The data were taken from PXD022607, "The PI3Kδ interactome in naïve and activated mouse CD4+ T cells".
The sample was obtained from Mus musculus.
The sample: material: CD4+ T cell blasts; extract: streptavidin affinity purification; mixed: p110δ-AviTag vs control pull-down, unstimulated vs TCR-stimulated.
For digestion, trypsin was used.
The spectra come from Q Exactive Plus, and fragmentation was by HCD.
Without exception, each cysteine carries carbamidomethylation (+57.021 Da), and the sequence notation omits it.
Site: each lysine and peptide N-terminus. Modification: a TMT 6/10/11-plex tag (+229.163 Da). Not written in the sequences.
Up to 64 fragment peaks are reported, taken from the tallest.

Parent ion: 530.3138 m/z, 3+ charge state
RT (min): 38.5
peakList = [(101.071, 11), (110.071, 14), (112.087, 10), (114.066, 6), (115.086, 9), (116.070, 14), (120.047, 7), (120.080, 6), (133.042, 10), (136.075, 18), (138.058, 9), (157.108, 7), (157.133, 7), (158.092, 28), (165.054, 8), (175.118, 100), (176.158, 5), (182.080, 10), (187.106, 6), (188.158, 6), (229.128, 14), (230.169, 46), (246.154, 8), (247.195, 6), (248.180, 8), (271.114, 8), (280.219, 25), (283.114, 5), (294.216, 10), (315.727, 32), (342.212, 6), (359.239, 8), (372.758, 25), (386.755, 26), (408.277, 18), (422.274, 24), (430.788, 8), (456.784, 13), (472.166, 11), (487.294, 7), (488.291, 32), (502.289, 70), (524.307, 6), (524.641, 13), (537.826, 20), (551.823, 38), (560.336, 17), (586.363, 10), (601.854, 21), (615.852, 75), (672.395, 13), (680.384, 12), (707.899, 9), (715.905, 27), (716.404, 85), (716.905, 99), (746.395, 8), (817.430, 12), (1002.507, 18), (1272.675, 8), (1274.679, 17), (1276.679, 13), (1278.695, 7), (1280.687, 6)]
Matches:
#1 KGQACVQLAR, almost certain, 99%
Mods: only the fixed ones | Molecular formula: C62[13C]8H123N19[15N]2O18S | Theoretical neutral mass: 1587.9285 Da | Precursor mass error: -5.6 ppm | Explained intensity: 47% | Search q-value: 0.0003 | Species: Mus musculus | Observed mass: 1587.920 Da
Annotated peaks: y1 = 175.12, b7^2 = 615.85, b5^2 = 502.29, cleaved tag = 230.17, b6^2 = 551.82, y1-NH3 = 158.09, b3^2 = 386.76, b4^2 = 422.27, y9 = 1002.51, y2-NH3 = 229.13, b8^2 = 672.40, parent-NH3^3 = 524.64, y7 = 817.43, imm. Q = 101.07, imm. C(cam) = 133.04, b1^2 = 294.22, y5 = 586.36, imm. R-NH3 = 112.09, y6 = 746.40, y3 = 359.24, y2 = 246.15, y4 = 487.29, y1-H2O = 157.11, parent-H2O^3 = 524.31, y3-NH3 = 342.21